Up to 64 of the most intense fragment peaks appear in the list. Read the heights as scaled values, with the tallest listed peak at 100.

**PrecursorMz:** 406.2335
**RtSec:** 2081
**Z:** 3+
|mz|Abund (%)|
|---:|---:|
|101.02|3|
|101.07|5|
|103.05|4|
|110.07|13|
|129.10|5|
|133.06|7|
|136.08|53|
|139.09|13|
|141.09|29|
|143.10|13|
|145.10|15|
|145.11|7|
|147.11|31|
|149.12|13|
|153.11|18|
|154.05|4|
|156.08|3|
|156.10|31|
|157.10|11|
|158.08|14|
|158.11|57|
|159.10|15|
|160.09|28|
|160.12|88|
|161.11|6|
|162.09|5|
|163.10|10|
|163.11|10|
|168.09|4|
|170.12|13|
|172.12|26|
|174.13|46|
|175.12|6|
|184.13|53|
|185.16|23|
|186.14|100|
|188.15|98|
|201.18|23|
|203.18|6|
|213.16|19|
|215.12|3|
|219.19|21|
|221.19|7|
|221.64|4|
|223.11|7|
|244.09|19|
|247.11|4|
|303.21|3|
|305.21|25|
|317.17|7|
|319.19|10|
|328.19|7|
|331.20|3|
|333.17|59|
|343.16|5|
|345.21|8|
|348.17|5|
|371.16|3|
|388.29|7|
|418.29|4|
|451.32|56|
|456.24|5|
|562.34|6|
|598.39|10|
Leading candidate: LVDQYFK[iTRAQ8plex]
Match confidence: 0.70
Also possible: something unlisted, 0.30
Interpreted peaks: imm. Q 101.07, imm. Y 136.08, a2 185.16, b2 213.16, b3 328.19, y1 451.32, b4 456.24, y2 598.39

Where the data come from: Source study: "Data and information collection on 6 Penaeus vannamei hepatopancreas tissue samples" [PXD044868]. This sample is of Penaeus vannamei origin. Proteins were subjected to digestion with trypsin. The mass spectrometer was Q Exactive HF.